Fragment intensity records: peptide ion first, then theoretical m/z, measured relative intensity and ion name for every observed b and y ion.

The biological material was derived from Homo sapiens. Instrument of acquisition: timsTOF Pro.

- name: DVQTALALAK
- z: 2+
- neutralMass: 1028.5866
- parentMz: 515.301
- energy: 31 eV
|m/e|I(rel)|ion|
|:---|:---|:---|
|331.234|34|y3|
|402.271|100|y4|
|515.355|35|y5|
|586.392|55|y6|
|687.440|58|y7|
|815.499|36|y8|

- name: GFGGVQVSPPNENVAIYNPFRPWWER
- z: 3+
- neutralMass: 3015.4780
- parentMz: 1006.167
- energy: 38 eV
|m/e|I(rel)|ion|
|:---|:---|:---|
|418.208|42|b5|
|546.267|50|b6|
|645.336|92|b7|
|732.367|100|b8|
|773.373|47|y5|
|867.449|95|y13²⁺|
|1094.540|77|y17²⁺|
|1143.066|55|y18²⁺|
|1186.582|71|y19²⁺|
|1236.116|84|y20²⁺|
|1300.146|84|y21²⁺|
|1382.670|21|b14|

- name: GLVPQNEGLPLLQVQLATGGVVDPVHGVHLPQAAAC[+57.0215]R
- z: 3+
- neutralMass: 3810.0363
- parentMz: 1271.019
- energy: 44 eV
|m/e|I(rel)|ion|
|:---|:---|:---|
|738.378|33|b7|
|756.896|100|y14²⁺|
|773.372|55|y7|
|908.484|55|b9|
|1023.515|50|y9|
|1452.287|44|y28²⁺|

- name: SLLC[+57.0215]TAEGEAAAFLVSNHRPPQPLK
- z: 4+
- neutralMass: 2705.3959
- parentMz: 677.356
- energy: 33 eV
|m/e|I(rel)|ion|
|:---|:---|:---|
|314.207|31|b3|
|357.250|43|y3|
|474.238|63|b4|
|575.286|16|b5|
|587.328|89|y10²⁺|
|636.862|61|y11²⁺|
|679.414|42|y6|
|693.404|100|y12²⁺|
|766.938|46|y13²⁺|
|775.365|15|b7|
|802.457|41|y14²⁺|
|832.387|49|b8|
|835.515|63|y7|
|837.976|70|y15²⁺|
|873.494|61|y16²⁺|
|938.015|41|y17²⁺|
|966.526|97|y18²⁺|
|1031.047|39|y19²⁺|
|1066.566|65|y20²⁺|
|1103.504|37|b11|
|1173.649|23|y10|
|1272.717|42|y11|

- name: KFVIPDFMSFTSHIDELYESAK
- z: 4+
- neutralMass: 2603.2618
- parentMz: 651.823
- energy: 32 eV
|m/e|I(rel)|ion|
|:---|:---|:---|
|305.182|47|y3|
|488.323|98|b4|
|597.288|62|y5|
|700.403|56|b6|
|813.886|70|y14²⁺|
|839.415|48|y7|
|879.406|100|y15²⁺|
|952.940|54|y16²⁺|
|954.441|49|y8|
|1067.526|66|y9|

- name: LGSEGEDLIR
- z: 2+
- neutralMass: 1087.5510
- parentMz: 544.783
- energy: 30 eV
|m/e|I(rel)|ion|
|:---|:---|:---|
|387.187|41|b4|
|401.287|42|y3|
|516.314|47|y4|
|645.357|45|y5|
|702.378|76|y6|
|831.421|100|y7|
|918.453|28|y8|
|975.474|59|y9|

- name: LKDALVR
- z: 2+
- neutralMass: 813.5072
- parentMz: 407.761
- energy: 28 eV
|m/e|I(rel)|ion|
|:---|:---|:---|
|274.187|6|y2|
|357.213|18|b3|
|387.271|11|y3|
|428.250|21|b4|
|458.309|16|y4|
|573.336|100|y5|
|701.430|14|y6|

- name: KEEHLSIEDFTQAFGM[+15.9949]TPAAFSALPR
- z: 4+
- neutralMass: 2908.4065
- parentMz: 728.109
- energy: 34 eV
|m/e|I(rel)|ion|
|:---|:---|:---|
|456.293|41|y4|
|465.264|56|y9²⁺|
|541.262|92|b9²⁺|
|543.325|15|y5|
|637.330|56|b5|
|690.393|62|y6|
|724.362|7|b6|
|761.430|51|y7|
|764.868|70|b13²⁺|
|837.446|45|b7|
|838.402|68|b14²⁺|
|866.912|34|b15²⁺|
|929.520|100|y9|
|940.430|66|b16²⁺|
|966.489|84|b8|
|1030.568|24|y10|
|1081.516|30|b9|
|1228.584|15|b10|

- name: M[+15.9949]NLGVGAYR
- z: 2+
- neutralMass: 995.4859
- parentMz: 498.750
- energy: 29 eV
|m/e|I(rel)|ion|
|:---|:---|:---|
|262.086|56|b2|
|409.219|51|y3|
|466.241|36|y4|
|565.309|77|y5|
|622.331|100|y6|
|735.415|17|y7|
|849.458|49|y8|